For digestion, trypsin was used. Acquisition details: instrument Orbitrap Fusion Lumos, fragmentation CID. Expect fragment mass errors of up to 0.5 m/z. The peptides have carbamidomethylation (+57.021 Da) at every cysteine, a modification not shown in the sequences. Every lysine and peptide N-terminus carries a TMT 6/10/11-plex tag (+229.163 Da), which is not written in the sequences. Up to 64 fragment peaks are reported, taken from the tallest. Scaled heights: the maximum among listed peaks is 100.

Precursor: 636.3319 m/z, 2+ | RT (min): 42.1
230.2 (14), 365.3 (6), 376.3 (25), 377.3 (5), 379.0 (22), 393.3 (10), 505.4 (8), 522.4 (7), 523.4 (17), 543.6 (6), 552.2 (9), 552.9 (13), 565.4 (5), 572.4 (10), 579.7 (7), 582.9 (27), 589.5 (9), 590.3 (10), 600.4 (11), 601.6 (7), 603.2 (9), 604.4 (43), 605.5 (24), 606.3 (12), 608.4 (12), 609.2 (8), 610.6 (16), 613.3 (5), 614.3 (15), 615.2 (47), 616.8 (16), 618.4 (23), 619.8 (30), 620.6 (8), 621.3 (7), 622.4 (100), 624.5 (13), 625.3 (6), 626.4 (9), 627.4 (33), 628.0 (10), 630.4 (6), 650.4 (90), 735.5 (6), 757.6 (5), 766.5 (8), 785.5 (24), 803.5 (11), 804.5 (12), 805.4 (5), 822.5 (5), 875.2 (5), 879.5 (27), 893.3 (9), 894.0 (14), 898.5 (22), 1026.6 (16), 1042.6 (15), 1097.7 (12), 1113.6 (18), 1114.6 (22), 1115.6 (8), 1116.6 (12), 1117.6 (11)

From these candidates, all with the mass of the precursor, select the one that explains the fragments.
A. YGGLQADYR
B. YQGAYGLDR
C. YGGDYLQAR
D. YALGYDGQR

C, namely YGGDYLQAR. Matching b and y ions: 5 for A, 5 for B, 9 for C and 3 for D.

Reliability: 99%
Identified fragments:
- 365.3: a1
- 393.3: b1
- 604.4: b4-H2O
- 622.4: b4
- 627.4: precursor-H2O++
- 650.4: y5
- 785.5: b5
- 804.5: y7-H2O
- 822.5: y7
- 879.5: y8
- 898.5: b6
- 1026.6: b7
- 1097.7: b8